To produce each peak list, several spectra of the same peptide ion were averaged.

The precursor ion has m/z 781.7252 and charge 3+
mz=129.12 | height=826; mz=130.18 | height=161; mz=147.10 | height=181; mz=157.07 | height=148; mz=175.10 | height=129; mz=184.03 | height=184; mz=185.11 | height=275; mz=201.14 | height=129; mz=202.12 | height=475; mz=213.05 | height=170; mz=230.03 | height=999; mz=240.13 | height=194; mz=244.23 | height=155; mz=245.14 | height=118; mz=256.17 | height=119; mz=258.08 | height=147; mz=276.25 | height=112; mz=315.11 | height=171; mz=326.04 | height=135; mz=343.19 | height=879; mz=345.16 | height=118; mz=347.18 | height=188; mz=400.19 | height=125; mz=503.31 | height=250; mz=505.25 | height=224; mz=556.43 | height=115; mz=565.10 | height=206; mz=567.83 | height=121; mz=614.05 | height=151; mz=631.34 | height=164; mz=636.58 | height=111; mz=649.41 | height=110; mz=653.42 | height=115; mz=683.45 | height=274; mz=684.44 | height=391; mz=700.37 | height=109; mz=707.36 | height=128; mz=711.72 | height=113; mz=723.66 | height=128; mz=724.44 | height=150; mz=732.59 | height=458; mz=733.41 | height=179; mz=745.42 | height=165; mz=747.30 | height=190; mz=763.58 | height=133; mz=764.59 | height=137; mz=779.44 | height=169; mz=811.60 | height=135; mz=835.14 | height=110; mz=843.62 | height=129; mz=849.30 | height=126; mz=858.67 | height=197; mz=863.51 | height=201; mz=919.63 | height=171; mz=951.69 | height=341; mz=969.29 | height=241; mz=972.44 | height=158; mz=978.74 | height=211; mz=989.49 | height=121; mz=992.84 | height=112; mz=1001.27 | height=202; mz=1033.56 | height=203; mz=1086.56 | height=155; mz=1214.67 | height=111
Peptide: NDIVSEKPM[+15.9949]VQNNLNQGVAEK
Probability: 99%
Modified residues: oxidation on M9; Molecular formula: C97H163N29O36S; Order not shown by the fragments: N1-D2, S5-E6, P8-V10, N13-L14, G17-V18
Assigned peaks: y1-H2O+ at 129.12 | y1+ at 147.10 | a2+ at 202.12 | b2-NH3+ at 213.05 | b2+ at 230.03 | y2+ at 276.25 | a3+ at 315.11 | b3+ at 343.19 | y3+ at 347.18 | y5+ at 503.31 | b10-H2O++ at 556.43 | y6+ at 631.34 | y7+ at 745.42 | y14++ at 779.44 | y15++ at 843.62 | y17++ at 951.69 | y9+ at 972.44 | y18++ at 1001.27 | y10+ at 1086.56 | y11+ at 1214.67

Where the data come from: Sample species: Zea mays. Fragmentation: HCD. MS2 resolution: low (0.5 m/z tolerance).